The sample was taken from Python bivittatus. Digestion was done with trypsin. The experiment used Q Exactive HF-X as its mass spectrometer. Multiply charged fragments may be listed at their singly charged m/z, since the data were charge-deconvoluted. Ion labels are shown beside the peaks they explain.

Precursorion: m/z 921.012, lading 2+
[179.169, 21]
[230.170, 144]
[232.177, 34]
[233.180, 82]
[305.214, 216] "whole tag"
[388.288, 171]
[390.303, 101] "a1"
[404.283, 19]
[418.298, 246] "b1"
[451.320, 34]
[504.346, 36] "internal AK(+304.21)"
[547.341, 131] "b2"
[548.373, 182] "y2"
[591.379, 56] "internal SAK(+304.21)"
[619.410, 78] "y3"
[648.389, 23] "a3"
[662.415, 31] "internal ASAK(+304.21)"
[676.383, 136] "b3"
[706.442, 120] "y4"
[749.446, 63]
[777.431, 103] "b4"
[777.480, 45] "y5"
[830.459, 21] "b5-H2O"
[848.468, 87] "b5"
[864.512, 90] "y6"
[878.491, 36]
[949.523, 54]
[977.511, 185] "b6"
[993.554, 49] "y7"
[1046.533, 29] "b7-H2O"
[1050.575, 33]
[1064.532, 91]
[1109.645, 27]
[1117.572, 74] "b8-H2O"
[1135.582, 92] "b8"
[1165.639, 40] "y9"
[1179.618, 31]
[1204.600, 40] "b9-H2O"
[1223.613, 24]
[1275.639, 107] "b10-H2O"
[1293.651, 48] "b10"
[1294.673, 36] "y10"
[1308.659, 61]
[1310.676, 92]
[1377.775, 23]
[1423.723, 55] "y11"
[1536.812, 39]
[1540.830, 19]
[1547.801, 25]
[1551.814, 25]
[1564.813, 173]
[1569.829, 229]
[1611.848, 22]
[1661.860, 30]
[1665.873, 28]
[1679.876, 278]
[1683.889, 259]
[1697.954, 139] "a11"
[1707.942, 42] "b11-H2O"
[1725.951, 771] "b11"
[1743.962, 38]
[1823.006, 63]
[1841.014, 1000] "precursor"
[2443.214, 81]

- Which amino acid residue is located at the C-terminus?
  Proline, written P.

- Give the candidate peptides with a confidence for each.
  (+304.21)-IEETAESASAK(+304.21)P
P(correct): 99%
Alternatives: -

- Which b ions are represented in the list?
  b1, b2, b3, b4, b5, b6, b8, b10 and b11.